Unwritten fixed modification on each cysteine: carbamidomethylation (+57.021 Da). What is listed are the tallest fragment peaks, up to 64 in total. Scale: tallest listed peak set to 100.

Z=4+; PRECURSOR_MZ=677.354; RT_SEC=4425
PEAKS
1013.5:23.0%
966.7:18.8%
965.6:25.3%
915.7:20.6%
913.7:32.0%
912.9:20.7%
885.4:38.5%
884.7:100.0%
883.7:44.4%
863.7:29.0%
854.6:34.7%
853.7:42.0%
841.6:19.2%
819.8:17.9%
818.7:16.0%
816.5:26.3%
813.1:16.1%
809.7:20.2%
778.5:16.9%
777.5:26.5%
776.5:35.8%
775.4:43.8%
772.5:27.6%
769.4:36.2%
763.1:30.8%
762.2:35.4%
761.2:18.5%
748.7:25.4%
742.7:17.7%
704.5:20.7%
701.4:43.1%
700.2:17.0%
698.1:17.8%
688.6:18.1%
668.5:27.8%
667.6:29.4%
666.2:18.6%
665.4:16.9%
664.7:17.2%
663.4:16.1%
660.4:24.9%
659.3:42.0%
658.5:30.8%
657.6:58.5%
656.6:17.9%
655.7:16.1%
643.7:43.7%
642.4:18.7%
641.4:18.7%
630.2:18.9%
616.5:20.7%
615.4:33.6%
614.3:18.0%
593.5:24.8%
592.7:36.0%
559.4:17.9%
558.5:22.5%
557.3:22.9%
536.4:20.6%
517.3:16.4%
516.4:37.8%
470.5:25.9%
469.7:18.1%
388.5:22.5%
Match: KHGLEVIYMIEPIDEYCVQQLK via the M+1 peak
Probability correct: 0.90
Lower-ranked matches: none found
Modified residues: only the fixed ones
Share of listed intensity explained: 22%
Bond coverage: 7 of 21
Protein: Heat shock protein HSP 90-alpha (HSP90AA1, P07900)
Observed mass: 2705.387 Da (M+1 peak)
Peak identities: 388.5 y3+ or y6++ | 516.4 y4+ | 517.3 y4+ M+1 | 536.4 b9++ | 615.4 y5+ | 657.6 b11++ | 775.4 y6+ | 883.7 y14++ | 884.7 b15++

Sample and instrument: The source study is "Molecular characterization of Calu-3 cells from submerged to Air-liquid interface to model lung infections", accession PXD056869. The analysed material came from Homo sapiens. Sample conditions: strain: Calu-3; material: lung epithelial cells. Protein digestion was performed with trypsin. MS2 spectra: CID, acquired on LTQ Orbitrap Velos. Fragment m/z values are accurate only to about 0.5.